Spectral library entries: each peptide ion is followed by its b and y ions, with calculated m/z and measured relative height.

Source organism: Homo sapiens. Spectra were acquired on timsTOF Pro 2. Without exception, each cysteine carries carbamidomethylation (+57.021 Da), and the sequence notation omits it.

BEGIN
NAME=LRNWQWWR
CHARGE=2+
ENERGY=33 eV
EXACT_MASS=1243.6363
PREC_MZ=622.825
| M/Z | Height | Ion |
| :-: | :-: | :-: |
| 270.192 | 1990 | b2 |
| 361.198 | 5195 | y2 |
| 384.235 | 3933 | b3 |
| 547.278 | 10000 | y3 |
| 570.315 | 2864 | b4 |
| 675.336 | 4321 | y4 |
| 698.373 | 8833 | b5 |
| 861.415 | 4612 | y5 |
| 884.453 | 4321 | b6 |
| 975.458 | 9175 | y6 |
| 1070.532 | 1068 | b7 |
END

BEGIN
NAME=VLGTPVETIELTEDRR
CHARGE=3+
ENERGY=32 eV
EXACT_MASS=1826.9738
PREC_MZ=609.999
| M/Z | Height | Ion |
| :-: | :-: | :-: |
| 213.160 | 2710 | b2 |
| 270.181 | 3354 | b3 |
| 331.220 | 2388 | y2 |
| 371.229 | 3162 | b4 |
| 446.247 | 1548 | y3 |
| 516.278 | 1484 | y8++ |
| 566.801 | 1484 | y9++ |
| 631.323 | 4839 | y10++ |
| 676.337 | 1484 | y5 |
| 729.383 | 10000 | y12++ |
| 779.907 | 1484 | y13++ |
| 808.418 | 6646 | y14++ |
| 827.438 | 3677 | b15++ |
| 864.960 | 8901 | y15++ |
| 918.464 | 2064 | y7 |
| 1261.638 | 1420 | y10 |
END

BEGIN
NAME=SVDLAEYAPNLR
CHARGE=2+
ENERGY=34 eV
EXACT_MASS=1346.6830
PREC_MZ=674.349
| M/Z | Height | Ion |
| :-: | :-: | :-: |
| 302.135 | 8496 | b3 |
| 415.219 | 752 | b4 |
| 486.256 | 4736 | b5 |
| 499.299 | 5791 | y4 |
| 570.336 | 10000 | y5 |
| 615.298 | 2708 | b6 |
| 733.399 | 6016 | y6 |
| 778.362 | 3684 | b7 |
| 862.442 | 5415 | y7 |
| 933.479 | 7144 | y8 |
| 1046.563 | 827 | y9 |
| 1161.590 | 2482 | y10 |
END

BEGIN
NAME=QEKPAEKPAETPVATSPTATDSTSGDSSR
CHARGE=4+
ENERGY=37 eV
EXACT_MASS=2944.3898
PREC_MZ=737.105
| M/Z | Height | Ion |
| :-: | :-: | :-: |
| 258.108 | 1161 | b2 |
| 349.183 | 3928 | y3 |
| 355.159 | 5894 | y7++ |
| 464.210 | 3928 | y4 |
| 483.256 | 893 | b4 |
| 521.231 | 8394 | y5 |
| 554.293 | 2411 | b5 |
| 554.785 | 10000 | b10++ |
| 605.309 | 4553 | b11++ |
| 608.263 | 2322 | y6 |
| 641.281 | 6162 | y13++ |
| 703.370 | 4465 | b13++ |
| 709.311 | 7412 | y7 |
| 738.888 | 8037 | b14++ |
| 789.412 | 6069 | b15++ |
| 796.343 | 6069 | y8 |
| 811.431 | 3303 | b7 |
| 832.928 | 1071 | b16++ |
| 911.370 | 2947 | y9 |
| 1012.418 | 5000 | y10 |
| 1083.455 | 1875 | y11 |
| 1184.503 | 4019 | y12 |
| 1196.559 | 4731 | y24++ |
| 1209.611 | 5444 | b11 |
| 1280.604 | 2678 | y26++ |
| 1281.555 | 1786 | y13 |
| 1368.587 | 2233 | y14 |
END

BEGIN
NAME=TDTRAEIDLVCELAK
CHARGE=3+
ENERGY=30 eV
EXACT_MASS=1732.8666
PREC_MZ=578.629
| M/Z | Height | Ion |
| :-: | :-: | :-: |
| 360.191 | 1409 | y6++ |
| 474.247 | 2113 | y8++ |
| 508.256 | 4648 | b9++ |
| 620.307 | 10000 | y5 |
| 674.310 | 2817 | b6 |
| 719.376 | 7041 | y6 |
| 758.869 | 1409 | b13++ |
| 759.403 | 1409 | y13++ |
| 787.394 | 6899 | b7 |
| 832.460 | 1831 | y7 |
| 902.421 | 3240 | b8 |
| 947.487 | 1549 | y8 |
| 1015.505 | 3943 | b9 |
| 1060.571 | 6621 | y9 |
END

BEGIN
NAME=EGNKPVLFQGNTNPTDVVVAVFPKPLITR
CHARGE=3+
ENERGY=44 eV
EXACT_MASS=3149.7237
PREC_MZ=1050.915
| M/Z | Height | Ion |
| :-: | :-: | :-: |
| 389.251 | 2825 | y3 |
| 571.358 | 7412 | y10++ |
| 599.388 | 5767 | y5 |
| 824.535 | 2705 | y7 |
| 876.525 | 9883 | y16++ |
| 971.604 | 10000 | y8 |
| 1069.602 | 1177 | y20++ |
| 1070.672 | 1177 | y9 |
| 1141.709 | 2825 | y10 |
| 1339.846 | 8706 | y12 |
| 1438.914 | 3293 | y13 |
| 1597.797 | 2588 | b15 |
END

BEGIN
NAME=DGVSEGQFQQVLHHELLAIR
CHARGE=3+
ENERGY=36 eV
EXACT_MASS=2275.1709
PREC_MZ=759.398
| M/Z | Height | Ion |
| :-: | :-: | :-: |
| 272.124 | 1237 | b3 |
| 359.156 | 5698 | b4 |
| 359.240 | 1720 | y3 |
| 426.259 | 2527 | y7++ |
| 472.324 | 3601 | y4 |
| 488.199 | 1720 | b5 |
| 494.788 | 2795 | y8++ |
| 545.220 | 3064 | b6 |
| 551.330 | 2742 | y9++ |
| 585.408 | 3010 | y5 |
| 600.864 | 2634 | y10++ |
| 664.893 | 2849 | y11++ |
| 673.279 | 538 | b7 |
| 714.451 | 2043 | y6 |
| 728.923 | 2419 | y12++ |
| 781.871 | 3225 | b14++ |
| 802.457 | 2366 | y13++ |
| 820.347 | 753 | b8 |
| 851.510 | 1882 | y7 |
| 866.486 | 2903 | y14++ |
| 894.997 | 6289 | y15++ |
| 959.476 | 3064 | b17++ |
| 959.518 | 2742 | y16++ |
| 988.569 | 1183 | y8 |
| 994.995 | 2795 | b18++ |
| 1003.034 | 10000 | y17++ |
| 1052.568 | 1075 | y18++ |
| 1101.653 | 1398 | y9 |
| 1200.721 | 2043 | y10 |
| 1328.780 | 538 | y11 |
END